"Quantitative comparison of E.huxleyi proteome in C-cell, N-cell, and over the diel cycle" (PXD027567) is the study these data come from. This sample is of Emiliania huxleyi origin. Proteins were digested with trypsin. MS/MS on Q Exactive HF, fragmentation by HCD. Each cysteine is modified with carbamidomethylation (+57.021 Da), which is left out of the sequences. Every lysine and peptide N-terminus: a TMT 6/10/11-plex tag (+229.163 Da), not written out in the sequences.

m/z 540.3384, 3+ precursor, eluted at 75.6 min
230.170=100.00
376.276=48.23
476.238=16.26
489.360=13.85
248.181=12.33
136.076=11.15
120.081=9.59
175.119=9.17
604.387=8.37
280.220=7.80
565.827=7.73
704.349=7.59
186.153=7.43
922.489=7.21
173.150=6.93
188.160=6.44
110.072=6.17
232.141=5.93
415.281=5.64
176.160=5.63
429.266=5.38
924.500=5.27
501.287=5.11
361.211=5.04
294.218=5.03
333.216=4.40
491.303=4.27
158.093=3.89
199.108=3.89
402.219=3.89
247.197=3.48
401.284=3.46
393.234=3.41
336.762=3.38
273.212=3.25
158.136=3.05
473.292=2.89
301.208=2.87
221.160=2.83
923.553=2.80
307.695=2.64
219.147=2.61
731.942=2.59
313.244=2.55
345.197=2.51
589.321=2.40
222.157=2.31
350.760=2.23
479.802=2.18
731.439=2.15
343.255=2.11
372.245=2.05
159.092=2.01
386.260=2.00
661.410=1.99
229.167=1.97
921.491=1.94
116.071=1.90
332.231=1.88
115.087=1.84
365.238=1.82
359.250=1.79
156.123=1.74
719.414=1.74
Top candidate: KLEEGDLK
Est. probability: 0.99
PTMs: only the fixed ones
Mass error: +1.5 ppm
Cleavages seen: 7 of 7
Observed mass: 1617.993 Da
Order not fixed by the main ion series: none
What each peak is: y1 = 376.276 | y2 = 489.360 | y3 = 604.387 | y4 = 661.410 | b1++ = 294.218 | b2++ = 350.760 | b3++ = 415.281 | b4++ = 479.802 | b6++ = 565.827 | y1-NH3 = 359.250 | cleaved tag = 230.170